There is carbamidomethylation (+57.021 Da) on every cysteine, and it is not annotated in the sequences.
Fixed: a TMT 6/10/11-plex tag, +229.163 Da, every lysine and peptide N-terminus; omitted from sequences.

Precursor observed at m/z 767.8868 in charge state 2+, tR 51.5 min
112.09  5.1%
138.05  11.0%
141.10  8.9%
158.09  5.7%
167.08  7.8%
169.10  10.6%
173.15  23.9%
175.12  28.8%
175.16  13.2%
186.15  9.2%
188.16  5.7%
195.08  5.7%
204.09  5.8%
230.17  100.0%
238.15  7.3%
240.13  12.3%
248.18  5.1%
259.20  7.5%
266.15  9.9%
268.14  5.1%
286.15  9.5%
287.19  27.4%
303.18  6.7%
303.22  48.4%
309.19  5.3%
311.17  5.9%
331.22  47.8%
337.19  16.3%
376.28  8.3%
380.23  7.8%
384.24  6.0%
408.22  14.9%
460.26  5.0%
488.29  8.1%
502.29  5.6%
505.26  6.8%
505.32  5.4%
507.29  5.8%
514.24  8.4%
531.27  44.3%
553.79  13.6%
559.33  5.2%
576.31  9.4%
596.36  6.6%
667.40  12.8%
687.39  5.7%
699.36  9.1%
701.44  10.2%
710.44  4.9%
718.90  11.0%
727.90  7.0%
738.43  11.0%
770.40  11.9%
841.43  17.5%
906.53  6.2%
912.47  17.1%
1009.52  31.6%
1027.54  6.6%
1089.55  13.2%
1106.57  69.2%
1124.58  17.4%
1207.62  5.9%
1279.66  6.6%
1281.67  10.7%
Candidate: TPPAAAVS[+79.9663]PMQR (prob. 99%)
Elemental formula: C60[13C]4H109N17[15N]O21PS; Mass error: +0.8 ppm; Bonds covered: 7 of 11; Protein match: Cytospin-A (SPECC1L, Q69YQ0); Protein positions: 874-885; Organism: Homo sapiens; Precursor neutral mass: 1533.759 Da; Order taken from the database: P2-A4, V7-S8, P9-M10
Peaks accounted for: y1 = 175.12 | y2 = 303.18 | y4 = 531.27 | b1 = 331.22 | b4 = 596.36 | b5 = 667.40 | b6 = 738.43 | y1-NH3 = 158.09 | y2-NH3 = 286.15 | y4-NH3 = 514.24 | y6-H3PO4 = 699.36 | y7-H3PO4 = 770.40 | y8-H3PO4 = 841.43 | y9-H3PO4 = 912.47 | y10-H3PO4 = 1009.52 | y10-H3PO4 2+ = 505.26 | y11-H3PO4 = 1106.57 | y11-H3PO4 2+ = 553.79 | b8-H3PO4 = 906.53 | a1 = 303.22 | a6 = 710.44 | p-H3PO4 2+ = 718.90 | internal-PA-CO = 141.10 | internal-PA = 169.10 | internal-PAA = 240.13 | internal-PPA = 266.15 | internal-PAAA = 311.17 | internal-PPAA = 337.19 | internal-PPAAA = 408.22 | internal-PPAAAV = 507.29 | imm(R-NH3) = 112.09 | whole tag = 230.17

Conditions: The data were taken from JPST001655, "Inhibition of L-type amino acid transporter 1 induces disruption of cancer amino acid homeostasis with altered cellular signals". Derived from Homo sapiens. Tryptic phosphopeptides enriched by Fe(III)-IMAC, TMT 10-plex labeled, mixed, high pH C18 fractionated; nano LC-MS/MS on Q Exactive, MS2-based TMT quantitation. Experimental condition: material: biliary tract cancer cells; strain: KKU-100; time: 15 min; extract: Fe(III)-IMAC phosphopeptide enrichment. Proteins were proteolysed with trypsin. The experiment used Q Exactive as its mass spectrometer.